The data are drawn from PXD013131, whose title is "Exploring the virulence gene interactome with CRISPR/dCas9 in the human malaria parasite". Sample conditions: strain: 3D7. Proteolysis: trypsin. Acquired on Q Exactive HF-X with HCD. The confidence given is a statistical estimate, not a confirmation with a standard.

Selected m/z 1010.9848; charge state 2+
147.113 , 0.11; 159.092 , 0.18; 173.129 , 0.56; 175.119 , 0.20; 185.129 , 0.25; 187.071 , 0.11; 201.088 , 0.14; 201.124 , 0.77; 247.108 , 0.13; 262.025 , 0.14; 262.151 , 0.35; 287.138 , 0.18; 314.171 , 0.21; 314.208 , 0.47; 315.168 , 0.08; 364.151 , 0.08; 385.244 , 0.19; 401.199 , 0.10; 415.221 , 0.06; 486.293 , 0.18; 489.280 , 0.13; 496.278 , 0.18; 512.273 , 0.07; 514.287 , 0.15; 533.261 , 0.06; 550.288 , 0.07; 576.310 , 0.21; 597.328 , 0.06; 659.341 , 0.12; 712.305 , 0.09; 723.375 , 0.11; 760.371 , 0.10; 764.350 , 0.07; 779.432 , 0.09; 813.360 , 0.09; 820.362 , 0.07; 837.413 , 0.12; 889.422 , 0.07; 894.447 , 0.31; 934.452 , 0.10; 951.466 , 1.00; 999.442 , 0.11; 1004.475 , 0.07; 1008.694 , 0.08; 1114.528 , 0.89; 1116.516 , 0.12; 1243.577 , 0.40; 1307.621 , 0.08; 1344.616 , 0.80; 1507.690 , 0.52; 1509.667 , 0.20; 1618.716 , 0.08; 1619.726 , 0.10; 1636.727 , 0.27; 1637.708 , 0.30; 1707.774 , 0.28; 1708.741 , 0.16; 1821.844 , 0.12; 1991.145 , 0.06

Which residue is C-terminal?
R (arginine).

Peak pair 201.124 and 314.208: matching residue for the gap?
The distance between the peaks is 113.084, which fits the residue mass of leucine or isoleucine (L/I), 113.084.

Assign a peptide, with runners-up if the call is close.
- TVLAEYTEYGGNFSNISR	confident, 99%

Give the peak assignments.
{"a2": 173.13, "y1": 175.12, "LA internal": 185.13, "AE internal": 201.09, "b2": 201.12, "y2": 262.15, "LAE internal": 314.17, "b3": 314.21, "SNI internal": 315.17, "AEY internal": 364.15, "b4": 385.24, "a5": 486.29, "y4": 489.28, "b5-H2O": 496.28, "b5": 514.29, "y5": 576.31, "b6-H2O": 659.34, "y6": 723.38, "y7": 837.41, "b8-H2O": 889.42, "y8": 894.45, "y9": 951.47, "y10": 1114.53, "y11": 1243.58, "y12": 1344.62, "y13": 1507.69, "y14-H2O": 1618.72, "y14-H2O 13C": 1619.73, "y14": 1636.73, "y15": 1707.77}

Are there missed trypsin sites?
No, none.

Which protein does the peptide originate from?
SNARE protein, putative (PF3D7_1303200.1, Q8IET3), residues 13 to 30; number of other genes with the same peptide: 1.

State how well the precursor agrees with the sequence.
Theoretical m/z = 1010.9842, thus error = +0.6 ppm.

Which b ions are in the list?
b2, b3, b4 and b5.